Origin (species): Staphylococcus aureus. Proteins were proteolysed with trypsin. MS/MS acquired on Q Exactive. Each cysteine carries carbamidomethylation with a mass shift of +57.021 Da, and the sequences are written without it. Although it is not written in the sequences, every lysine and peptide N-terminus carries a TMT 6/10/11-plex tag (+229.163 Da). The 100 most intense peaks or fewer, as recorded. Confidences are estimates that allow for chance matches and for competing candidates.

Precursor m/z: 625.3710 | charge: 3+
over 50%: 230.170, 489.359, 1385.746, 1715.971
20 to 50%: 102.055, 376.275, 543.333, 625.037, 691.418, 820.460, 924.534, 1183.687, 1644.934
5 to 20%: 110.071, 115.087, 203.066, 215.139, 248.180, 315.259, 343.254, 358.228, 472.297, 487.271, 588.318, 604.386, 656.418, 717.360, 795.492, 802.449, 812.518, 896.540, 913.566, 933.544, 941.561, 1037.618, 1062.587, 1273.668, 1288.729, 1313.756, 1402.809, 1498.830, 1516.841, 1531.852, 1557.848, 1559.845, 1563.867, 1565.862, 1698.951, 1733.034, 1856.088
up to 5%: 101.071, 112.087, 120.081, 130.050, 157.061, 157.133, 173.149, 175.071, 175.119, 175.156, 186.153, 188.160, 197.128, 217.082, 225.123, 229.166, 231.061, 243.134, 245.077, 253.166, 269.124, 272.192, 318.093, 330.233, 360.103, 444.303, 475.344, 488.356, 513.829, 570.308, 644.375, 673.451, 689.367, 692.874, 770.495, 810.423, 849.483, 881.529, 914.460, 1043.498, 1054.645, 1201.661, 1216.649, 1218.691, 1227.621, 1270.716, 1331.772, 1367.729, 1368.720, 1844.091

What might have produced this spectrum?
1) LEALRELESDLK, confident

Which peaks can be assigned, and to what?
E immonium at 102.055, R-NH3 immonium at 112.087, int(SD-CO) at 175.071, int(SD) at 203.066, int(EL-CO) at 215.139, int(ES) at 217.082, int(EL-H2O) at 225.123, whole tag at 230.170, int(EL) at 243.134, a1 at 315.259, b1 at 343.254, y1 at 376.275, a2 at 444.303, b2 at 472.297, y2 at 489.359, b3 at 543.333, y3 at 604.386, b4 at 656.418, y4 at 691.418, b5-NH3 at 795.492, y5-H2O at 802.449, b5 at 812.518, y5 at 820.460, a6 at 913.566, b6-NH3 at 924.534, y6 at 933.544, b6 at 941.561, b7-NH3 at 1037.618, b7 at 1054.645, y7 at 1062.587, b8 at 1183.687, y8-NH3 at 1201.661, y8 at 1218.691, b9 at 1270.716, y9-H2O at 1313.756, y9 at 1331.772, b10-H2O at 1367.729, b10 at 1385.746, y10 at 1402.809, b11 at 1498.830, y11 at 1531.852

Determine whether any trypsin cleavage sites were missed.
It contains 1, located after R5.